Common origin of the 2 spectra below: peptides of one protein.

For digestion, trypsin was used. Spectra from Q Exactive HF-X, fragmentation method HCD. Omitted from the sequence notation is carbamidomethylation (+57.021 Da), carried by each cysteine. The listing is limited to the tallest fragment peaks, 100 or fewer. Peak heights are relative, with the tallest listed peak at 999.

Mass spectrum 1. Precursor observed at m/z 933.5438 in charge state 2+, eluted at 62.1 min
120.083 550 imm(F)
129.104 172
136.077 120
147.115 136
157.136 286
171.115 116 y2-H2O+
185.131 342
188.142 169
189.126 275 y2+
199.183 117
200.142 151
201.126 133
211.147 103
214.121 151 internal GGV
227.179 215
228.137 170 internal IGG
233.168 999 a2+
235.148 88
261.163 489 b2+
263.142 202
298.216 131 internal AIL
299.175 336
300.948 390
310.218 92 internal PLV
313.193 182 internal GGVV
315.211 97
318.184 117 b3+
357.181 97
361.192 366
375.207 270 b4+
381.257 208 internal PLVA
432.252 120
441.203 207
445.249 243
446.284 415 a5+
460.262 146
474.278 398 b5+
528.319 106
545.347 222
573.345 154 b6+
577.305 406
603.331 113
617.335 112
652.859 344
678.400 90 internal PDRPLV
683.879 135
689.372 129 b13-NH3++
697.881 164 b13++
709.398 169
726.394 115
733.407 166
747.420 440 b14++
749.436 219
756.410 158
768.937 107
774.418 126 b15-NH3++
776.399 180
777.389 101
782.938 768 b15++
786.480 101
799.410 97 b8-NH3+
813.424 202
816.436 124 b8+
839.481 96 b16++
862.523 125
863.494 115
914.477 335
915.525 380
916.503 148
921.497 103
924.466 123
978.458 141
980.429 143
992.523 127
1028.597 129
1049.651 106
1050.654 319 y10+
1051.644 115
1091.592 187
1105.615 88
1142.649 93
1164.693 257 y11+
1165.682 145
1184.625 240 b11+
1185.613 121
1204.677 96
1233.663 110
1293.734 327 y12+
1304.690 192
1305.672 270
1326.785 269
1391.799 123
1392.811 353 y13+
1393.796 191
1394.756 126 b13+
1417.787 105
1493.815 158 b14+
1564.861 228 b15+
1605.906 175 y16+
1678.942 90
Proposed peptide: FIGGVVENPDRPLVAILG
How sure: 99%

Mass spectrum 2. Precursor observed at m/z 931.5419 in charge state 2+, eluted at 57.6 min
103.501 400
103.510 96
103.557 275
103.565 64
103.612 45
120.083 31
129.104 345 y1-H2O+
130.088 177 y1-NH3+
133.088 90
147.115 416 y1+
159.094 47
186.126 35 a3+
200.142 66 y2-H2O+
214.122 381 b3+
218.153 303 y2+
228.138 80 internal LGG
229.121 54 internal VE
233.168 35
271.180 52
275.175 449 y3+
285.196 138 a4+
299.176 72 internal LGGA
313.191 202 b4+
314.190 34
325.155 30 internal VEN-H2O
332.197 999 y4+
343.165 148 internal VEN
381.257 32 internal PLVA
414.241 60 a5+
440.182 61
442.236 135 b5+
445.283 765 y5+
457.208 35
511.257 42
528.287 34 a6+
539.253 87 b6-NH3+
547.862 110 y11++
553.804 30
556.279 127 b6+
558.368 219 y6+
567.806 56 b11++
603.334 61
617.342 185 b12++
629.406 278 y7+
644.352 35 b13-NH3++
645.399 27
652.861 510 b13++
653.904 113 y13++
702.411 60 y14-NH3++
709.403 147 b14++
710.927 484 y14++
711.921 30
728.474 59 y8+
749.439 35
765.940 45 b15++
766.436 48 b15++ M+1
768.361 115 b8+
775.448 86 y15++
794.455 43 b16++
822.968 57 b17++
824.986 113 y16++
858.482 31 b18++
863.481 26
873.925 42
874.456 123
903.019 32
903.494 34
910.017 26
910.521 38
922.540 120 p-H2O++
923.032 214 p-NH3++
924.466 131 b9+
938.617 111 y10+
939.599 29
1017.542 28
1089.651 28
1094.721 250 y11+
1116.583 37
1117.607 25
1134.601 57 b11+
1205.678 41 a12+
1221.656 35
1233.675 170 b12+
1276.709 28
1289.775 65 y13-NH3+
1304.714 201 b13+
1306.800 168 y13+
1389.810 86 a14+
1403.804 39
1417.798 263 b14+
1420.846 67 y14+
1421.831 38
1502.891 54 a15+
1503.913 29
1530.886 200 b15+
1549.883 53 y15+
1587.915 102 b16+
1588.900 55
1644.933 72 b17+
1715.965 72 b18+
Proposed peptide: GGVVENPDRPLVAILGGAK
How sure: 99%

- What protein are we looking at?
  Phosphoglycerate kinase (pgk, A0A5F0N648, Carnobacterium divergens).

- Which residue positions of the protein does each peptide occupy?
  FIGGVVENPDRPLVAILG (182-199), GGVVENPDRPLVAILGGAK (184-202).

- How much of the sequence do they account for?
  Coverage: 21 of 394 residues, 5%.